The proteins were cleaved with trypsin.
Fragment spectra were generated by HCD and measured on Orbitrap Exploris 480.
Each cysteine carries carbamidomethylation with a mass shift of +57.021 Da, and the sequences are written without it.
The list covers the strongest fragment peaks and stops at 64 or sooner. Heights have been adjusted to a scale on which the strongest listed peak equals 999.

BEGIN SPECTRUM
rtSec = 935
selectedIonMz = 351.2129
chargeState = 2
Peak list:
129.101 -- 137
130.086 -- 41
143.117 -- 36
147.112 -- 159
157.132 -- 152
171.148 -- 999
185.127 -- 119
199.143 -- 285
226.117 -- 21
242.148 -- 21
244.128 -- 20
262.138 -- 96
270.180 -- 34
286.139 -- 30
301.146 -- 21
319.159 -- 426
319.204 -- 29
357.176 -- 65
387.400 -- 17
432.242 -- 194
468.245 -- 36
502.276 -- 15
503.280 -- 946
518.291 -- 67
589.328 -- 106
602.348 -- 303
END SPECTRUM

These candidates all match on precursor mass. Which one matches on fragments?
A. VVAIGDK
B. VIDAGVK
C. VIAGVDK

Pick A, VVAIGDK. Match counts for b and y ions: 8 for A, 2 for B and 3 for C.

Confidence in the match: near certain, 99%
Interpreted peaks:
- y1, 147.112
- y2, 262.138
- y3, 319.159
- y4, 432.242
- y5, 503.280
- y6, 602.348
- b2, 199.143
- b3, 270.180
- y1-H2O, 129.101
- y1-NH3, 130.086
- y2-H2O, 244.128
- y3-H2O, 301.146
- a2, 171.148
- int AI-CO, 157.132
- int AI, 185.127
- int AIG, 242.148
- int IGD, 286.139
- int AIGD, 357.176